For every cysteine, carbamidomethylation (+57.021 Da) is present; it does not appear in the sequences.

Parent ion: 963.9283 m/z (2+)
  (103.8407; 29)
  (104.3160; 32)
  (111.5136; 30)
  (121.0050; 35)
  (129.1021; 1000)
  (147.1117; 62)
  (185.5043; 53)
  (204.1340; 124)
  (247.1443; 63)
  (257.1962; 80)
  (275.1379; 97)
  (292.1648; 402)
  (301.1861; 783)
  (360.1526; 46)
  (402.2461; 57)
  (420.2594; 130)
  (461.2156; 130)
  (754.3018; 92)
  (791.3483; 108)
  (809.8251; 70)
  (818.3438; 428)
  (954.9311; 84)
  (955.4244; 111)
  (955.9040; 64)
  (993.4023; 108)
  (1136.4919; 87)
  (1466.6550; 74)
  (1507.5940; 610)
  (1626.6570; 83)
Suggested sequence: YKKPECQSDW[+15.9949]QCPGK
Confidence: favoured
Peak identities:
* 129.1021 = y1-H2O
* 147.1117 = y1
* 204.1340 = y2
* 257.1962 = internal KK
* 275.1379 = b2-NH3
* 292.1648 = b2
* 301.1861 = y3
* 402.2461 = b3-H2O
* 420.2594 = b3
* 461.2156 = y4
* 754.3018 = y12^2
* 791.3483 = y6
* 809.8251 = y13-NH3^2
* 818.3438 = y13^2
* 954.9311 = precursor-H2O^2
* 955.4244 = precursor-NH3^2
* 993.4023 = y8
* 1136.4919 = b9
* 1466.6550 = b11
* 1507.5940 = y12
* 1626.6570 = b12

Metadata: Material from Homo sapiens was analysed. The sample: material: sperm; extract: acid-extracted protamines, gel bands of protamine 1 and 2. Proteins were digested with trypsin. The spectra were recorded on Orbitrap Fusion Lumos.